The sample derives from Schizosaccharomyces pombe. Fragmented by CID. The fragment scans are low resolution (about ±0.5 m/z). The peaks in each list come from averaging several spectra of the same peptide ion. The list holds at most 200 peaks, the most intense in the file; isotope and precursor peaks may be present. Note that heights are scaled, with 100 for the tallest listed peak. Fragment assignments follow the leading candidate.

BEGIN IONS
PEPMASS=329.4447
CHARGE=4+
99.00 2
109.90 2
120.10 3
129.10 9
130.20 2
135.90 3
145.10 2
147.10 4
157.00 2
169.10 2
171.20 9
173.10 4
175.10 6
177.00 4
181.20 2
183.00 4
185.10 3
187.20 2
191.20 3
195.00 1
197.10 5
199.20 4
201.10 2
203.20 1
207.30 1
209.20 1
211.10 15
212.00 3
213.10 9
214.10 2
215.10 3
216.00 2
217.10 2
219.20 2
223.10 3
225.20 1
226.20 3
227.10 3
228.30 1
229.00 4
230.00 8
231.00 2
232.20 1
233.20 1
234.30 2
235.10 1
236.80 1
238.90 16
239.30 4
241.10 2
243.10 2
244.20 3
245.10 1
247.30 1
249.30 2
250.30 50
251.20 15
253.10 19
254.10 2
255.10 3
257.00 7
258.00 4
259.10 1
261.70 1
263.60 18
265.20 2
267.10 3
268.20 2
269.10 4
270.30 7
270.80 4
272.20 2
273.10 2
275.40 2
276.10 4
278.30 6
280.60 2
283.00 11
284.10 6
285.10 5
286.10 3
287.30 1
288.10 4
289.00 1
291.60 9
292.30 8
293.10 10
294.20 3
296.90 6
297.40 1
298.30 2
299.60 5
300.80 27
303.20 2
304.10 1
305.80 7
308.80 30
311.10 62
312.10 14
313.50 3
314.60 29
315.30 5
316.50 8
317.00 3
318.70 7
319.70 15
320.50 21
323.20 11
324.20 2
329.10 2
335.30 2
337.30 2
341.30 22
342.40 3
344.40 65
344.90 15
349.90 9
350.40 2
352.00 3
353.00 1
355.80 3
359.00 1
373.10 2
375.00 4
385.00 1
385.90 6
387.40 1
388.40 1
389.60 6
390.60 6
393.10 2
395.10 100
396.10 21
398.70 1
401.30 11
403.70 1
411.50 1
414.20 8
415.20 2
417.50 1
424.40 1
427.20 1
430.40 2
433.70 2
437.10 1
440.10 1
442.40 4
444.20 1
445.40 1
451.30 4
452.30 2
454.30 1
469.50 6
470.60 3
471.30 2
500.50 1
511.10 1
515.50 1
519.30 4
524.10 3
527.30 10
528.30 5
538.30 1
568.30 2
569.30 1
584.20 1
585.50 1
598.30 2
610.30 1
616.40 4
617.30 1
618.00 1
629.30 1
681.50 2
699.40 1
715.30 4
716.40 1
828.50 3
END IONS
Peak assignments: 147.10 (y1 +K); 244.20 (y2 +P); 341.30 (y3 +P); 171.20 (y3 2+); 616.40 (y5 +FK); 308.80 (y5 2+); 344.40 (y6 2+ +A); 230.00 (y6 3+); 395.10 (y7 2+ +T); 414.20 (b3 +IHY); 527.30 (b4 +L); 314.60 (b5 2+ +T); 129.10 (y1-H2O); 323.20 (y3-H2O); 120.10 (F immonium); 415.20 (b3 iso1); 528.30 (b4 iso1); 617.30 (y5 iso1)
First choice: IHYLTAFKPPK [99%]
Mods: none
Protein match: N-terminal acetyltransferase B complex subunit arm1 (arm1, Q9Y809)
Species: Schizosaccharomyces pombe
Order taken from the database: I1-Y3, F7-K8